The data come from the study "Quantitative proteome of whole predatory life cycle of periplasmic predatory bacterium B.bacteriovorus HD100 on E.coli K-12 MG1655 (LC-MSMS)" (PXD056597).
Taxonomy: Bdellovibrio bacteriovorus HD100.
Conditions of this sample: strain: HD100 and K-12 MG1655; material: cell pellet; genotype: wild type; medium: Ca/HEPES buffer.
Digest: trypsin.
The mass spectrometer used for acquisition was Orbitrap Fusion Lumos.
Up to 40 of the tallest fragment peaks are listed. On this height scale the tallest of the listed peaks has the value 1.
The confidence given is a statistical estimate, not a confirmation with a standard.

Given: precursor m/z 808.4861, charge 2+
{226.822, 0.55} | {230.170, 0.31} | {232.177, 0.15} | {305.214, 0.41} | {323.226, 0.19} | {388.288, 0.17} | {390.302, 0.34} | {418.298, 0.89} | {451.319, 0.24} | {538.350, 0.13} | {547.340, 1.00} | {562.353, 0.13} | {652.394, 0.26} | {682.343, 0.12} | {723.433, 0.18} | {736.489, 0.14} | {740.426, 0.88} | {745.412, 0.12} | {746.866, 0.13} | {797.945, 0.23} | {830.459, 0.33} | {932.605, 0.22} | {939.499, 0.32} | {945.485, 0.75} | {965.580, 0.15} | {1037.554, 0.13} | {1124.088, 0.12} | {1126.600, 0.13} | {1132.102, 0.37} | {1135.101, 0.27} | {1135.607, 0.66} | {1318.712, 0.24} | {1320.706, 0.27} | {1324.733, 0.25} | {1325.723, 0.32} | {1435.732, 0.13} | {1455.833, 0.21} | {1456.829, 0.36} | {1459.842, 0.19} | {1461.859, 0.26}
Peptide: [+304.2071]-LSFALQNSK[+304.2071], 98%
Chemical formula: C61[13C]14H124N14[15N]4O20
Precursor mass error: -0.9 ppm
Matched intensity: 20%
Bond coverage: 5 of 8
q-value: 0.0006
Protein: histidine kinase (pilS, Q6MMW1)
Location: 3-11
Observed mass: 1614.958 Da
Fragment matches: 451.32 = y1, 538.35 = y2, 418.30 = b1, 652.39 = b3, 723.43 = b4, 390.30 = a1, 305.21 = cleaved tag